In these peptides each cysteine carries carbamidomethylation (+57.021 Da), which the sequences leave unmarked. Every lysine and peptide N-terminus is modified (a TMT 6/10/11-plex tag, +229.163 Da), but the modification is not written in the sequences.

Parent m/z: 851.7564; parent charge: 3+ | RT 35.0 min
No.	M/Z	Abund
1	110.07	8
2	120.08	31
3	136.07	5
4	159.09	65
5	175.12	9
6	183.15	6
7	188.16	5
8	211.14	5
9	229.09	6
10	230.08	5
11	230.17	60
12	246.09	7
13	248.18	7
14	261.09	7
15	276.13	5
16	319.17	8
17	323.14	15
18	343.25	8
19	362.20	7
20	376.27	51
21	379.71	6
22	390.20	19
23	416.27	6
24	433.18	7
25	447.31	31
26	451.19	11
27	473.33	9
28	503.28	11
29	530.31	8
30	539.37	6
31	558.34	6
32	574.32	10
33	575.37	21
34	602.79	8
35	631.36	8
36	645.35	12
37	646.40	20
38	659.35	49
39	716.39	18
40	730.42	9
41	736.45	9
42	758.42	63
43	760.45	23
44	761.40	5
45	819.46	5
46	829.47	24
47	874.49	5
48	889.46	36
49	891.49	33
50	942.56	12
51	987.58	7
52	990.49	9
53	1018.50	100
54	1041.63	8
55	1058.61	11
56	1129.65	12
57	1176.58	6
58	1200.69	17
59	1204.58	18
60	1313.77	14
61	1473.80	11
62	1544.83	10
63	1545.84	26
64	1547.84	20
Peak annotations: 376.27 [y1], 447.31 [y2], 575.37 [y3], 646.40 [y4], 760.45 [y5], 891.49 [y6], 416.27 [b2], 530.31 [b3], 659.35 [b4], 758.42 [b5], 889.46 [b6], 1018.50 [b7], 1204.58 [b8], 558.34 [y3-NH3], 631.36 [a4], 730.42 [a5], 1176.58 [a8], 229.09 [int. NN], 246.09 [int. MN], 261.09 [int. ME], 159.09 [immonium W], 230.17 [intact tag]
Assignment: SVNEVMEWMNNVMNAQAK
Estimated probability: 99%
PTMs: only the fixed ones | Calculated mass: 2552.2591 Da | Error: -4.6 ppm | Explained intensity: 58% | Precursor neutral mass: 2552.247 Da | Residues whose order the peaks leave open: S1-V2, M9-V12

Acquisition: The peptides come from proteins digested with trypsin. How were the ions fragmented? By HCD.